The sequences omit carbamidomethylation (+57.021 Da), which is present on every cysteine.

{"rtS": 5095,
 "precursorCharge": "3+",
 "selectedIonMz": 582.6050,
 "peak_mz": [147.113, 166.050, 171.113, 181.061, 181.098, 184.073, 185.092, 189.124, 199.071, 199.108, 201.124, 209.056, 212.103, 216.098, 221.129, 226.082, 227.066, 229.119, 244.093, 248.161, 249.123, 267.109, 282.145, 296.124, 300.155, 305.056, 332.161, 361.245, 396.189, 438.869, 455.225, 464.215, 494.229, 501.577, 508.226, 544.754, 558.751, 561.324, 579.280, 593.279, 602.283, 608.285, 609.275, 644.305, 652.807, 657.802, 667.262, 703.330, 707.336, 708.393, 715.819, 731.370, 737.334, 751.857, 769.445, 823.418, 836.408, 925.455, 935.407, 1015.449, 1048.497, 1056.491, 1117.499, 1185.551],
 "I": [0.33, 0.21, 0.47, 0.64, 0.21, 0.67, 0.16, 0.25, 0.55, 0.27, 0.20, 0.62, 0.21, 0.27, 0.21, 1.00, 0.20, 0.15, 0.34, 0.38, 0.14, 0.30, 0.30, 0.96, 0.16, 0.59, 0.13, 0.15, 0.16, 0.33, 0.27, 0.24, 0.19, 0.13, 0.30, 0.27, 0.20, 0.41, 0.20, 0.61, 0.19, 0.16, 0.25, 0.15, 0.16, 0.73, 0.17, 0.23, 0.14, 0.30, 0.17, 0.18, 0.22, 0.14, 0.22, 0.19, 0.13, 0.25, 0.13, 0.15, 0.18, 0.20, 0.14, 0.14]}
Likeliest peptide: ENPTTFMGHYLHEVA
Est. probability: 0.99
Formula: C78H112N20O24S | Monoisotopic mass: 1744.7879 Da | Precursor error: +3.0 ppm | Matched intensity: 28% | Backbone bonds with an ion: 9 of 14 | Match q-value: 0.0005 | Taxon: Mus musculus | Observed mass: 1744.793 Da | Cleavage: one end was not made by the enzyme
What each peak is:
171.113,y2-H2O
189.124,y2
216.098,a2
226.082,b2-H2O
227.066,b2-NH3
244.093,b2
300.155,y3-H2O
455.225,y4
501.577,y13+++
593.279,y10-H2O++
602.283,y10++
652.807,y11++
703.330,y12++
731.370,y6
751.857,y13++
925.455,y8
1056.491,y9
1185.551,y10-H2O

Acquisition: The sample originates from Mus musculus. The study tests how amyloid pathology in the 5xFAD Alzheimer's disease mouse model changes the cerebrospinal fluid proteome, using an improved CSF collection method. CSF from 7-month-old 5xFAD mice and wild-type littermates (n = 5 each) was analysed by label-free LC-MS/MS with both data-dependent and data-independent acquisition. Conditions of this sample: material: cerebrospinal fluid. Protein digestion was performed with trypsin. Recorded with HCD fragmentation (instrument: Q Exactive HF).